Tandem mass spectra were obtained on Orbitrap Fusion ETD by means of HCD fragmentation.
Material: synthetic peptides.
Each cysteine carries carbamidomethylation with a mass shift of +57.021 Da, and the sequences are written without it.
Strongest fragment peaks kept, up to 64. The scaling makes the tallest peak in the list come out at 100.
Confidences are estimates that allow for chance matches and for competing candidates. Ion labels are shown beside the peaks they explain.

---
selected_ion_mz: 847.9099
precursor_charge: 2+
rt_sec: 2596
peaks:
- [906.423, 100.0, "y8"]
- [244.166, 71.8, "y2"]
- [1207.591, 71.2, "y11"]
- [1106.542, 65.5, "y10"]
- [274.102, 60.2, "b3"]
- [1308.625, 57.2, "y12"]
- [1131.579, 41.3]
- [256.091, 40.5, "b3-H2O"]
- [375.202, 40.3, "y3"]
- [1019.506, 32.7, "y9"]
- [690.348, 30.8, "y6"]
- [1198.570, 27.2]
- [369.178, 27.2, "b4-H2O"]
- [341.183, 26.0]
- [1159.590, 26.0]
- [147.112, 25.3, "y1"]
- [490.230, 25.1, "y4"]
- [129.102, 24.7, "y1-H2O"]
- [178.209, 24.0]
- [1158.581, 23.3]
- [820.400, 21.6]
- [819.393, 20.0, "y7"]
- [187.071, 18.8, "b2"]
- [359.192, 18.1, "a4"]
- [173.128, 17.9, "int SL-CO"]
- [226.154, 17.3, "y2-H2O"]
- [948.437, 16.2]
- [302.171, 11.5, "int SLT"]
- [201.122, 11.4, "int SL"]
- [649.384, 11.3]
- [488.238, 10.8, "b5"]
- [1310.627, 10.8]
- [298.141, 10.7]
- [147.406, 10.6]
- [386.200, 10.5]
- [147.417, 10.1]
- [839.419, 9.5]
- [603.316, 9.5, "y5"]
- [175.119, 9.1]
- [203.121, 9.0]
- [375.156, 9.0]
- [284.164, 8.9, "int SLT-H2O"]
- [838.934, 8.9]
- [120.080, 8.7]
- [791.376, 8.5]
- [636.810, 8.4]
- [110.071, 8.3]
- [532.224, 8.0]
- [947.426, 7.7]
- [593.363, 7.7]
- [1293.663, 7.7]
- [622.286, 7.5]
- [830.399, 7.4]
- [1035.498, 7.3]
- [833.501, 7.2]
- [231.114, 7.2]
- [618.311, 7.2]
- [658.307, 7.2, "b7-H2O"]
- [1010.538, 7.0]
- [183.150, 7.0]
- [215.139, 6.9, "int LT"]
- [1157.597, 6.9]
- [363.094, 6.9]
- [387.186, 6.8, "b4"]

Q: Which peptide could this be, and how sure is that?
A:
  ADSLTTSISESLDMPK [near certain]

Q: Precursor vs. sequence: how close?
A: Taking 847.9113 as the calculated m/z, the error equals -1.6 ppm.

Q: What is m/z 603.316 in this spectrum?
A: m/z 603.316 is assigned as y5, that is, the last 5 residues (LDMPK), charge 1+.

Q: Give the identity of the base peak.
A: m/z: 906.423 | Ion: y8 | Description: the last 8 residues (SESLDMPK), charge 1+

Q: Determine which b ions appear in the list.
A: b2, b3, b4 and b5.